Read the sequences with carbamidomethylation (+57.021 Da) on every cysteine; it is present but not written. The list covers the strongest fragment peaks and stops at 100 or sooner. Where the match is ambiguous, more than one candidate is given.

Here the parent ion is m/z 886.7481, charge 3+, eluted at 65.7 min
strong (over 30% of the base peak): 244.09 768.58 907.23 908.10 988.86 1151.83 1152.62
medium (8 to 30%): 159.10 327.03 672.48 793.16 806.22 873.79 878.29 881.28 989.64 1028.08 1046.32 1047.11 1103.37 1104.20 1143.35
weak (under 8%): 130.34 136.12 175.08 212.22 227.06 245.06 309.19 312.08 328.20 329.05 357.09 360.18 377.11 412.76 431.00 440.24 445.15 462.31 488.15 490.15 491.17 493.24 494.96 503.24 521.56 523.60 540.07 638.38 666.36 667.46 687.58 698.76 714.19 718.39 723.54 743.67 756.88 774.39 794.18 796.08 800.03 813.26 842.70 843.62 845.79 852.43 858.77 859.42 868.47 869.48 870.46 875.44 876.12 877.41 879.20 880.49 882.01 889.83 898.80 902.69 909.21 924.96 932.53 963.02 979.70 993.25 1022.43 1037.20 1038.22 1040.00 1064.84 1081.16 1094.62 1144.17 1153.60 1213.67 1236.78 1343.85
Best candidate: WGLPNDYPMTSASYSEQRSELAR
Certainty: very high, 99%
PTMs: none; Formula: C115H172N32O39S; Monoisotopic mass: 2657.2180 Da; Bonds covered: 10 of 22; Protein: MucR family transcriptional regulator (BK022_13620, A0A1S1P548); Measured neutral mass: 2657.222 Da
Marked peaks: 175.08 (y1); 488.15 (y4); 859.42 (y7); 793.16 (y14^2); 907.23 (y16^2); 988.86 (y17^2); 1046.32 (y18^2); 1103.37 (y19^2); 1151.83 (y20^2); 244.09 (b2); 357.09 (b3); 1143.35 (y20-NH3^2); 136.12 (immonium Y); 159.10 (immonium W)

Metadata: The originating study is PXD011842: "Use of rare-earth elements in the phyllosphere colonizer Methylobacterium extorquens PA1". Origin (species): Methylorubrum extorquens PA1. Sample details: strain: PA1; material: bacterial cells; setting: in planta (Arabidopsis thaliana phyllosphere). Peptides were produced with trypsin as the protease. Run on Orbitrap Fusion, fragmented with HCD. Fragments were measured at unit resolution, so match them within 0.5 m/z.